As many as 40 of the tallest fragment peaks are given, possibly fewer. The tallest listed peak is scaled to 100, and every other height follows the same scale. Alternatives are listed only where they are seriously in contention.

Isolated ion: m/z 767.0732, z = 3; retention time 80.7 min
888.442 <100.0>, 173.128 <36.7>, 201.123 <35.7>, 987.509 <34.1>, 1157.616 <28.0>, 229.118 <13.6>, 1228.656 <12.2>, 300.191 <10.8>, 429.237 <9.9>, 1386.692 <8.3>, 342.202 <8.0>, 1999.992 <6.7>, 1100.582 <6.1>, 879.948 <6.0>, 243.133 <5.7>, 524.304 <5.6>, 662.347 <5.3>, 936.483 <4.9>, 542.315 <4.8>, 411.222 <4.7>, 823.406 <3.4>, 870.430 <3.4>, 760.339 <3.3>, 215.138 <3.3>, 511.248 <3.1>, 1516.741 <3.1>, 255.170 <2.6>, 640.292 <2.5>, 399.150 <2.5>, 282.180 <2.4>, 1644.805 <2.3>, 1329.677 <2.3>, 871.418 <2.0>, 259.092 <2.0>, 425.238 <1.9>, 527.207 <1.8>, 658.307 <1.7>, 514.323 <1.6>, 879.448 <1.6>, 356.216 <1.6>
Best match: SLVELLEEGTAGIVPETEREK
Chance of being right: 99%
Alternative assignments: -
Theoretical neutral mass: 2298.1955 Da; Matched intensity: 86%; Cleavages seen: 11 of 20; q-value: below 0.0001; Source protein: CMP/dCMP-type deaminase domain-containing protein (SMACR_00718, A0A8S9A6B5); Protein positions: 193-213; Protein's organism: Sordaria macrospora; Neutral mass: 2298.198 Da; Order taken from the database: S1-L2, E7-T10, P15-E16, T17-K21
Ions assigned:
mz,ion
888.442,y7
173.128,a2
201.123,b2
987.509,y8
1157.616,y10
229.118,internal VE
1228.656,y11
300.191,b3
429.237,b4
342.202,internal LVE
1100.582,y9
243.133,internal EL
524.304,b5-H2O
662.347,y5
542.315,b5
411.222,b4-H2O
870.430,y7-H2O
215.138,internal EL-CO
282.180,b3-H2O
1644.805,y15
871.418,y7-NH3
259.092,internal EE
514.323,a5
879.448,y16^2+
356.216,internal ELL

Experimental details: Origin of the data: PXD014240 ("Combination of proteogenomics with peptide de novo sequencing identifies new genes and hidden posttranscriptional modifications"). Source organism: Sordaria macrospora. Recorded for this sample: strain: R19027 (wild type); genotype: wild type; genome: PRJNA391581; material: mycelium; time: 7 days; medium: BMM liquid medium; method: trypsin digestion, pH 8. Peptides were produced with trypsin as the protease.